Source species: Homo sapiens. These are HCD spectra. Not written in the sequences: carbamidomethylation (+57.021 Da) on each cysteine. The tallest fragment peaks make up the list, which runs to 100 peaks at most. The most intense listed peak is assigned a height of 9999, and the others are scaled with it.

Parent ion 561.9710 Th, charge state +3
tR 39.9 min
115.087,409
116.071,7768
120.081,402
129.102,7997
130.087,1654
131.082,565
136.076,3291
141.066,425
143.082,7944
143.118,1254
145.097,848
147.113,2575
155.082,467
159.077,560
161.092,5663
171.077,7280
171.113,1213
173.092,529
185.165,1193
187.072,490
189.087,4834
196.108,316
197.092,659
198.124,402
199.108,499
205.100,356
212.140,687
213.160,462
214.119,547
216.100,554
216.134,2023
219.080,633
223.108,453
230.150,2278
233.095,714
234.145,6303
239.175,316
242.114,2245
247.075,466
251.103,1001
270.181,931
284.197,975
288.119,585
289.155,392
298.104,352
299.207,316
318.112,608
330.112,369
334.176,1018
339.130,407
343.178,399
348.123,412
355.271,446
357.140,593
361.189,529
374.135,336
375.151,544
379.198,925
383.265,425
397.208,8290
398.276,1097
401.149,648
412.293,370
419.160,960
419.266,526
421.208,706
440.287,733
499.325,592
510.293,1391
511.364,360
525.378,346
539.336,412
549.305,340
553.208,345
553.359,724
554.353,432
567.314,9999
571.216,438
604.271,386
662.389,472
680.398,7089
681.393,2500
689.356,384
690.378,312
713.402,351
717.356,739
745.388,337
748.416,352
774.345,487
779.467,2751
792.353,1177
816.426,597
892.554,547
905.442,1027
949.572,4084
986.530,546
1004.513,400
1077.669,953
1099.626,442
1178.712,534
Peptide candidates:
1) STADMTKGLVLGIYSK [very high, 99%]
Modifications: none
Elemental formula: C74H126N18O24S
Error: -0.1 ppm
Backbone bonds with an ion: 13 of 15
Protein match: Cytosol aminopeptidase (LAP3, P28838)
Taxon: Homo sapiens
Peak annotations: y(1)-18 (129.10), y(1)-17 (130.09), imm Y (136.08), internal-GL-28 (143.12), internal-TA-28 (145.10), y(1) (147.11), internal-TA-18 (155.08), internal-AD-28 (159.08), a(2) (161.09), b(2)-18 (171.08), internal-GL (171.11), internal-TA (173.09), internal-LV-28 (185.17), internal-AD (187.07), b(2) (189.09), y(3)^2 (199.11), internal-MT-28 (205.10), internal-TK-18 (212.14), internal-LV (213.16), y(2)-18 (216.13), internal-DM-28 (219.08), internal-YS-28 (223.11), internal-TK (230.15), internal-MT (233.10), y(2) (234.15), b(3)-18 (242.11), internal-DM (247.08), internal-YS (251.10), internal-GLV (270.18), internal-LGI (284.20), internal-TAD (288.12), internal-KGL (299.21), internal-ADM (318.11), internal-DMT-18 (330.11), internal-GIY (334.18), internal-MTK-18 (343.18), internal-DMT (348.12), b(4)-18 (357.14), internal-MTK (361.19), b(4) (375.15), y(3)-18 (379.20), internal-GLVL (383.27), y(3) (397.21), internal-KGLV (398.28), internal-TADM (419.16), internal-GIYS (421.21), y(4) (510.29), y(10)^2 (539.34), y(5)-18 (549.31), y(5) (567.31), y(6)-18 (662.39), y(6) (680.40), y(14)^2 (748.42), b(8)-18 (774.35), y(7) (779.47), b(8) (792.35), y(8) (892.55), b(9) (905.44), y(9) (949.57), b(10) (1004.51), y(10) (1077.67), y(11) (1178.71)